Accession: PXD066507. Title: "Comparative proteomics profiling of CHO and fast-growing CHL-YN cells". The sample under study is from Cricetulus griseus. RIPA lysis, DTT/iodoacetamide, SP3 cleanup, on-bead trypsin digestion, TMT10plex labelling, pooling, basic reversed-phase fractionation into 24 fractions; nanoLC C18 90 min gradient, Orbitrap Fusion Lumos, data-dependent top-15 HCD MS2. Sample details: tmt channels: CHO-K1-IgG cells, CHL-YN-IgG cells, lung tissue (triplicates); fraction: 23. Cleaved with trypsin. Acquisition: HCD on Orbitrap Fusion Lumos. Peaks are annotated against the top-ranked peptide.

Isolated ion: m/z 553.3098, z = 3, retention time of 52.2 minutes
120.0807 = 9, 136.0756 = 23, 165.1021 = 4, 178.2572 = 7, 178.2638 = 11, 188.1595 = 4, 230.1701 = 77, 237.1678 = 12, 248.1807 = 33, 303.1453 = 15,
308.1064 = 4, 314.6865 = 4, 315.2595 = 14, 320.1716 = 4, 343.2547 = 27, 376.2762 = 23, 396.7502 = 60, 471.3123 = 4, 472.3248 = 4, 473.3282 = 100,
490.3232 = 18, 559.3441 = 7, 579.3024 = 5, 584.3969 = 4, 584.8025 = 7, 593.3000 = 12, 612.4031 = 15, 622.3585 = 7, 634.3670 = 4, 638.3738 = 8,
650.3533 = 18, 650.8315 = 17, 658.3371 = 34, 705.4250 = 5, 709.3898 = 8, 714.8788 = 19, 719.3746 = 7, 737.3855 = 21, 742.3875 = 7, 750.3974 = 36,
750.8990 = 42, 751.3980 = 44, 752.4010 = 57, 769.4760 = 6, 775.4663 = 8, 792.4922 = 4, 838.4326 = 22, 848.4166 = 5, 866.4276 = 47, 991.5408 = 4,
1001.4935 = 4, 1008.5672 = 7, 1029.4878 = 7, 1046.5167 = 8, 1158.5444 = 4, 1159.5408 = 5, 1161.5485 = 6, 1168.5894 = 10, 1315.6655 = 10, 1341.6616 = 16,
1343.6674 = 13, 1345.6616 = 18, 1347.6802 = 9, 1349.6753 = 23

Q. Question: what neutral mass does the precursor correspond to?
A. M = (m/z − 1.00728) × 3 = 1656.908 Da.

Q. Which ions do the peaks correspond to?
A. 120.0807 is imm F, 136.0756 is imm Y, 230.1701 is whole tag, 237.1678 is y2^2, 315.2595 is a1, 343.2547 is b1, 376.2762 is y1, 473.3282 is y2, 490.3232 is b2, 584.8025 is y7^2, 593.3000 is b7^2, 612.4031 is y3-NH3, 658.3371 is y8^2, 1001.4935 is a6, 1029.4878 is b6, 1168.5894 is y7, 1315.6655 is y8

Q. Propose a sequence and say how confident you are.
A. [TMT6plex]-LFYTC[Carbamidomethyl]DRPK[TMT6plex]
Certainty: 95%
Other contenders: none

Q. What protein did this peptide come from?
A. 5'-3' DNA helicase ZGRF1 (Zgrf1, A0A9J7F9W3), residues 1309 to 1317 (shared; other genes: 1).